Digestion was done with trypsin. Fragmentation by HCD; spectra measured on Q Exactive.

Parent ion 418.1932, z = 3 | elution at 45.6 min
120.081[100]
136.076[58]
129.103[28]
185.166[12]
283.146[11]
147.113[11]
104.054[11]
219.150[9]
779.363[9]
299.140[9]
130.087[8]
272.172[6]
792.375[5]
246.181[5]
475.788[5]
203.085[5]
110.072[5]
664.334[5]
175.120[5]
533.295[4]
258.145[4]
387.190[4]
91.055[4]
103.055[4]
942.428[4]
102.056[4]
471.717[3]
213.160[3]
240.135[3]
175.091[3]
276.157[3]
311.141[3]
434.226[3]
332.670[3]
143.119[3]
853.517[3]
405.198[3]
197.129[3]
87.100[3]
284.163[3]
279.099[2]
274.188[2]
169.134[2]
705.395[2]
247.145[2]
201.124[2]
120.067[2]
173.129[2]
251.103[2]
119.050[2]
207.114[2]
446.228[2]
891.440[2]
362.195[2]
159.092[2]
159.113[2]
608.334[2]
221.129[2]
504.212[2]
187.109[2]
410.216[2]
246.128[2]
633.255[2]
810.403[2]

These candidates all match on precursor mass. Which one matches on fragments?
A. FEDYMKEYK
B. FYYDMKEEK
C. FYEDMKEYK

B
Number of matched b and y ions: 2 for A, 10 for B and 5 for C.

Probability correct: 99%
Fragment annotation:
- imm(E), 102.056
- imm(M), 104.054
- imm(F), 120.081
- y1-H2O, 129.103
- y1-NH3, 130.087
- imm(Y), 136.076
- y1, 147.113
- YD-CO internal, 251.103
- y2-H2O, 258.145
- y2, 276.157
- YD internal, 279.099
- a2, 283.146
- b2, 311.141
- y5 2+, 332.670
- y3-H2O, 387.190
- y3, 405.198
- y7 2+, 471.717
- DMKE internal, 504.212
- y4, 533.295
- y5, 664.334
- y6, 779.363
- y7, 942.428